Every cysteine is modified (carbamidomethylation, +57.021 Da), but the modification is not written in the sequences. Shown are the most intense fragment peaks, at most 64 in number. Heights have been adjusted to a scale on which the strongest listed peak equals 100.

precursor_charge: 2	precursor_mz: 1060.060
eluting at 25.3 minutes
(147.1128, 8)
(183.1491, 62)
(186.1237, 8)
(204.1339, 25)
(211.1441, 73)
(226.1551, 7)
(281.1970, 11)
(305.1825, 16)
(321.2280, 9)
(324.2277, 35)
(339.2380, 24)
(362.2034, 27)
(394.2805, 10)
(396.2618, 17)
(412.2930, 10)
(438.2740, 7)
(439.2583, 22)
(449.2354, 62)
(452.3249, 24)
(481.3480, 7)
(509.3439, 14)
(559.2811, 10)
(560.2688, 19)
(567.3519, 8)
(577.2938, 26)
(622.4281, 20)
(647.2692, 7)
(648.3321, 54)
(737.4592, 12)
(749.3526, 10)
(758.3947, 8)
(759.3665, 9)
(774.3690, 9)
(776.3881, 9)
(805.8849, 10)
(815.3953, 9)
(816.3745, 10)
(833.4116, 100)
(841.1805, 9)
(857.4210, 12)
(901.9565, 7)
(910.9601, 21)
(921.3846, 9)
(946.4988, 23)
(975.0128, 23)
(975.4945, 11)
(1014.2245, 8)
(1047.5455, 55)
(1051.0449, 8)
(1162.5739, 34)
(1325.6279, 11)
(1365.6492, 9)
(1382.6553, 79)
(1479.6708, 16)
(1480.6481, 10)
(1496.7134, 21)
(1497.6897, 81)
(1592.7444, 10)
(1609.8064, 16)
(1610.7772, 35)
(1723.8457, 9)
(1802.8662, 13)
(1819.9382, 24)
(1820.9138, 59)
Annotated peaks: y9 (833.4116) | y15 (1497.6897) | y14 (1382.6553) | internal PI (211.1441) | y5 (449.2354) | internal PI-CO (183.1491) | y18 (1820.9138) | y11 (1047.5455) | y7 (648.3321) | internal PIL (324.2277) | y16 (1610.7772) | y12 (1162.5739) | y4 (362.2034) | y6 (577.2938) | y2 (204.1339) | internal IKPI (452.3249) | internal IKP (339.2380) | y19++ (975.0128) | y10 (946.4988) | internal PILN[Deamidated] (439.2583) | y18++ (910.9601) | b6 (622.4281) | y6-NH3 (560.2688) | b4 (396.2618) | y15-H2O (1479.6708) | y3 (305.1825) | b5 (509.3439) | y18-H2O (1802.8662) | b7 (737.4592) | y13 (1325.6279) | b3-H2O (281.1970) | y6-H2O (559.2811) | y15++ (749.3526) | y15-NH3 (1480.6481) | y16++ (805.8849) | y16-H2O (1592.7444) | y9-NH3 (816.3745) | y17 (1723.8457) | y9-H2O (815.3953) | y8 (776.3881) | y14-NH3 (1365.6492) | y8-NH3 (759.3665) | y1 (147.1128) | y2-H2O (186.1237) | precursor-H2O++ (1051.0449) | y18-H2O++ (901.9565) | a5 (481.3480) | internal KP (226.1551)
What it could be:
- GIKPILN[Deamidated]GYDTIGQAQSGTGK (prob. 0.99)
PTMs: deamidation on N7
Molecular formula: C92H151N25O32
Theoretical neutral mass: 2118.0957 Da
Cleavages seen: 19 of 20
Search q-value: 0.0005
Source protein: RNA helicase (PF3D7_1468700, Q8IKF0)
Neutral mass: 2118.105 Da

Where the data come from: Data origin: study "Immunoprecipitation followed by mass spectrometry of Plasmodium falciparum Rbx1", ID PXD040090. Source organism: Plasmodium falciparum 3D7. The sample: genotype: episomal PfRbx1-myc expression; treatment: Myc-Trap immunoprecipitation; extract: anti-Myc immunoprecipitate eluate. Protease for the digest: trypsin. Note that the data were acquired on Q Exactive HF with HCD fragmentation.